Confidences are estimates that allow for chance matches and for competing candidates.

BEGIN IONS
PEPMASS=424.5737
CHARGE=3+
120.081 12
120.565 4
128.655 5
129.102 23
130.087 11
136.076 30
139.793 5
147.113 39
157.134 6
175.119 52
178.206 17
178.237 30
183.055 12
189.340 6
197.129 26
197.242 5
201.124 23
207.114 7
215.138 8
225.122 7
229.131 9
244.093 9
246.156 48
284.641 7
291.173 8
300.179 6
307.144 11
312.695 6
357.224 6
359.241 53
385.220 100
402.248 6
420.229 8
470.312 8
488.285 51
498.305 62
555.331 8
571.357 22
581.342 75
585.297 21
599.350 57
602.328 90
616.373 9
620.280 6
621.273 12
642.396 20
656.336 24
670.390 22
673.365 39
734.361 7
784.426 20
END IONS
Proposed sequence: RVELTANEIAR (0.99)
Mods: none; Calculated monoisotopic mass: 1270.6993 Da; Precursor error: -0.1 ppm; Intensity explained: 73%; Bond coverage: 8 of 10
Identified fragments: b(3) = 385.22; y(5) = 602.33; b(5)-H2O = 581.34; b(4) = 498.31; b(5) = 599.35; y(3) = 359.24; y(1) = 175.12; y(4) = 488.29; y(2) = 246.16; y(6) = 673.37; LT-H2O internal = 197.13; y(6)-NH3 = 656.34; b(6) = 670.39; a(5) = 571.36; y(5)-NH3 = 585.30; a(6) = 642.40; b(7) = 784.43; b(2)-NH3++ = 120.08; NE internal = 244.09; y(2)-NH3 = 229.13; LT internal = 215.14; b(5)-H2O++ = 291.17; a(4) = 470.31; b(5)++ = 300.18; a(3) = 357.22

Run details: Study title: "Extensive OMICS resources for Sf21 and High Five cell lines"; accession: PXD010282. The study covers Spodoptera frugiperda and Trichoplusia ni. Recorded for this sample: strain: High Five; material: cells; extract: tryptic peptides, high pH reversed-phase prefractionated; method: MaxQuant Andromeda peak list, HCD FTMS. For digestion, trypsin was used. The peak lists were processed by MaxQuant, which moves fragments of known charge to their 1+ m/z.